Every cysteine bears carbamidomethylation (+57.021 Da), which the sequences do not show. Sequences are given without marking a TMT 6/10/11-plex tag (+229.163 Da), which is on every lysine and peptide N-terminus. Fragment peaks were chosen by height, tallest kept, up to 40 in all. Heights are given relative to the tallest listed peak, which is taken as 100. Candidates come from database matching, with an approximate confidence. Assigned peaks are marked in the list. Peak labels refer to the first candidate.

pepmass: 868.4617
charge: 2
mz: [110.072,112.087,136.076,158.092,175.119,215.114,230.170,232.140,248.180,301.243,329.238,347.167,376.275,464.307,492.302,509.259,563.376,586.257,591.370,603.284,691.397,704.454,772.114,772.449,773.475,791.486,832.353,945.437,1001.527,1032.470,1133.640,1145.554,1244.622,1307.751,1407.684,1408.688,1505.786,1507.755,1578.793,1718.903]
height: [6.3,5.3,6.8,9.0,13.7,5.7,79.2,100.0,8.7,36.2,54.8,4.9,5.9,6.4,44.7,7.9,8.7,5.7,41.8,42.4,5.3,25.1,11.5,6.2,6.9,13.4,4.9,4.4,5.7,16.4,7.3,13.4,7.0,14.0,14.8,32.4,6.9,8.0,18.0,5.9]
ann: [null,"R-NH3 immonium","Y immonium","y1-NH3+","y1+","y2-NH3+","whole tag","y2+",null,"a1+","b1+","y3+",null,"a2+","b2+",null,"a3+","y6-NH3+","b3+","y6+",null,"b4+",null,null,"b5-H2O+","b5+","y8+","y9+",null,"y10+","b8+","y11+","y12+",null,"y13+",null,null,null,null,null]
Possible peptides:
1. VYVISLNDNAADGR [confident, 99%]
Mods: only the fixed ones | Theoretical neutral mass: 1734.9104 Da | Intensity explained: 80% | Bonds covered: 10 of 13 | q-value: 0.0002 | From protein: Lipid II isoglutaminyl synthase (glutamine-hydrolyzing) subunit MurT (murT, A0A0H3JUU7) | Protein positions: 335-348

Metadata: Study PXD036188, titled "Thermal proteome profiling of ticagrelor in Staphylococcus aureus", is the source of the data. Sample species: Staphylococcus aureus. Digest: trypsin. Measured on Q Exactive.